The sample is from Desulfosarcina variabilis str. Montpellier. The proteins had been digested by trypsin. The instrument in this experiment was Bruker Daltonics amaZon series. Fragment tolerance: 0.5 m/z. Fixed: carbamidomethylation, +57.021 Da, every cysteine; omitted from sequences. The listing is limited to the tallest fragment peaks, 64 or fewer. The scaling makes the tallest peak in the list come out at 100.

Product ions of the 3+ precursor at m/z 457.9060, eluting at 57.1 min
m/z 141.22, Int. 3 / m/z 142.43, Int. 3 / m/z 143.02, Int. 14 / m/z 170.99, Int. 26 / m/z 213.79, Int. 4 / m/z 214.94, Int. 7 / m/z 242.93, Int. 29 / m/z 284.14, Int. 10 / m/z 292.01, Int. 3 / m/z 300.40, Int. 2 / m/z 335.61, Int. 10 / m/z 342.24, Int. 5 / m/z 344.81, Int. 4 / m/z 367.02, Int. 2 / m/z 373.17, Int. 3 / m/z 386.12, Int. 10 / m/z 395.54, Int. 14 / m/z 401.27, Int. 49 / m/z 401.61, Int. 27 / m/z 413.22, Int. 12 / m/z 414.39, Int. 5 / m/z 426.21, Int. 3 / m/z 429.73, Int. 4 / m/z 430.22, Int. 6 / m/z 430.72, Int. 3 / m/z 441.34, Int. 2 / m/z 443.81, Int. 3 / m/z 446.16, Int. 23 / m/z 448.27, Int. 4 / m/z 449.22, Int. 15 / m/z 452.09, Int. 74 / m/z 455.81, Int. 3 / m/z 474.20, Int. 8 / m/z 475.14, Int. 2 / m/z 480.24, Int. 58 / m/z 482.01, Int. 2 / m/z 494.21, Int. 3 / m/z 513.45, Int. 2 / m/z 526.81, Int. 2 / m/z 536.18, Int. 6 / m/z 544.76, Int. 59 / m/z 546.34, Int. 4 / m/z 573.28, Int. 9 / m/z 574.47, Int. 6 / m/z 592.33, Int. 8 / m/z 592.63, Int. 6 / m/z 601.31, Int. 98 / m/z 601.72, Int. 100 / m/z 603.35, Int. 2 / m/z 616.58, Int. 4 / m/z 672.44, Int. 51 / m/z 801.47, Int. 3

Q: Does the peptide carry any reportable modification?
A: Negative.

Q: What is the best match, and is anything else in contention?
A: GLLETSTSEHAAR
Assignment confidence: 99%

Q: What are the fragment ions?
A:
ion	m/z
a2	143.02
b2	170.99
b3	284.14
y6²⁺	335.61
y7²⁺	386.12
y11³⁺	401.27
b4	413.22
y8²⁺	429.73
precursor-H2O³⁺	452.09
y9²⁺	480.24
y10²⁺	544.76
a6	573.28
y11²⁺	601.72